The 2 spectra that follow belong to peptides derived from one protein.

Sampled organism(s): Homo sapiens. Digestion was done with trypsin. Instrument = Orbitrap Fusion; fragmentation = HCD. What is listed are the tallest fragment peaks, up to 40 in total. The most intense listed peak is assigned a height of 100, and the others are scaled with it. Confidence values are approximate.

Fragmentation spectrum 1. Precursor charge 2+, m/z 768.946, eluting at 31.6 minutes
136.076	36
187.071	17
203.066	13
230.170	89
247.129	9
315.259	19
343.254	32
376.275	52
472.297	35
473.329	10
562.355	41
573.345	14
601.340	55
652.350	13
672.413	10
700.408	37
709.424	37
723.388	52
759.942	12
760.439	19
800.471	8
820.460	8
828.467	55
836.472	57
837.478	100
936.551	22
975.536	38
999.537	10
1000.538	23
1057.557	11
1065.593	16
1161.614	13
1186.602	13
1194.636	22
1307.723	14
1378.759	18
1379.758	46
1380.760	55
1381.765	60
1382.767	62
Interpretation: [+229.1629]-LEEVQFWK[+229.1629]
Estimated confidence: 99%
Peak labels: 837.478 = y_4, 230.170 = intact tag, 601.340 = b_3, 828.467 = b_5, 376.275 = y_1, 562.355 = y_2, 975.536 = b_6, 709.424 = y_3, 700.408 = b_4, 472.297 = b_2, 343.254 = b_1, 1194.636 = y_7, 936.551 = y_5, 315.259 = a_1, 760.439 = precursor-NH3^2, 1065.593 = y_6, 573.345 = a_3, 1161.614 = b_7, 759.942 = precursor-H2O^2, 672.413 = a_4, 800.471 = a_5, 820.460 = y_4-NH3

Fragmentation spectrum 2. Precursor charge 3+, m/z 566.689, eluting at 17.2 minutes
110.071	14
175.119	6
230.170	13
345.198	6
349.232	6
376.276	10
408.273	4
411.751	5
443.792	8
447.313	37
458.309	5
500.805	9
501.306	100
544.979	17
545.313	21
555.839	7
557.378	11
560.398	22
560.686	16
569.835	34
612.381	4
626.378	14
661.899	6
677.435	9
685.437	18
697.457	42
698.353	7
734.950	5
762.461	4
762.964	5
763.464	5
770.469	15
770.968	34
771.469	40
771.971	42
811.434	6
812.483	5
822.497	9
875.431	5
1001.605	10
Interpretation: [+229.1629]-DK[+229.1629]LADHLAK[+229.1629]
Estimated confidence: 99%
Peak labels: 501.306 = b_5^2, 697.457 = y_4, 447.313 = y_2, 569.835 = b_6^2, 560.398 = y_3, 560.686 = precursor-H2O^3, 626.378 = b_7^2, 110.071 = imm H, 230.170 = intact tag, 376.276 = y_1, 1001.605 = b_5, 677.435 = y_8^2, 443.792 = b_4^2, 661.899 = b_8^2, 345.198 = b_1, 349.232 = y_4^2, 812.483 = y_5, 408.273 = b_3^2
Looks chimeric with: [+229.1629]-M[+15.9949]PC[+57.0215]QLHQVIVAR [z=3] - 175.119 = y_1, 458.309 = y_4, 557.378 = y_5, 685.437 = y_6, 822.497 = y_7, 875.431 = b_5

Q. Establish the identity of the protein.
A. Tektin-1 (TEKT1, Q969V4).

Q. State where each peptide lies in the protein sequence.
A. LEEVQFWK (67-74), DKLADHLAK (276-284).

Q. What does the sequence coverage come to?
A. 17/418 residues (4%).